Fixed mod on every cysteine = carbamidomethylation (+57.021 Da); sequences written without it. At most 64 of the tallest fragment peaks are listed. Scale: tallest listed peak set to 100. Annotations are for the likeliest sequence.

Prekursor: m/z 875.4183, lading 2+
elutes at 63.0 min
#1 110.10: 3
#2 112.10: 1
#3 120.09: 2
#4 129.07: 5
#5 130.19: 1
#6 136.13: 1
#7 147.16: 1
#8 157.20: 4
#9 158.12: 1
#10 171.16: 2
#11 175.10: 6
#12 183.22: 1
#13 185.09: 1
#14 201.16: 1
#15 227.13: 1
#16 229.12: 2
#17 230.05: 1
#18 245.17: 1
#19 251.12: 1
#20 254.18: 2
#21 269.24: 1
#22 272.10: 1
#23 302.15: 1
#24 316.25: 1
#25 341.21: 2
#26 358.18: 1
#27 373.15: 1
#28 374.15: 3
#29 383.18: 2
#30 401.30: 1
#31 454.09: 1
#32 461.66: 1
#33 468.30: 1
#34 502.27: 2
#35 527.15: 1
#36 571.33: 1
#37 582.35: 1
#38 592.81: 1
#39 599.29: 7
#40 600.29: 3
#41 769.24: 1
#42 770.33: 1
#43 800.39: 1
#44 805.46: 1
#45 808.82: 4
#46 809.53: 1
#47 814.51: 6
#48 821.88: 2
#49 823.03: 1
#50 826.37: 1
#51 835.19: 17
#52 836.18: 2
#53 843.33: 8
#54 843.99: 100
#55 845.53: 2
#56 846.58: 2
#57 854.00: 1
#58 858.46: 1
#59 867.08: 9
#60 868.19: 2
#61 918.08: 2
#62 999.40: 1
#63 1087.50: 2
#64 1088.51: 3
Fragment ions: y1 +R (175.10), y3 +QA (374.15), b3 +RPE (383.18), b5 +TD (599.29), y1-H2O (157.20), a1 (129.07), a10 (1088.51), b5 iso1 (600.29)
Ranking:
1. RPETDAVSM[Oxidation]LMEQAR, favoured
2. RPETDAVSMLM[Oxidation]EQAR, outside chance
These differ only in where the modification sits.

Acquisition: Derived from Salmonella phage SPN3US. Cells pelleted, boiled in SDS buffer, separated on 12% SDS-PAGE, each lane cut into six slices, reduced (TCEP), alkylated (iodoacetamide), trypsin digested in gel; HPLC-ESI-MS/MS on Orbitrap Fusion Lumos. Proteins were proteolysed with trypsin. Measurements were performed with Orbitrap Fusion Lumos as the instrument. MS2 resolution: low (0.5 m/z tolerance).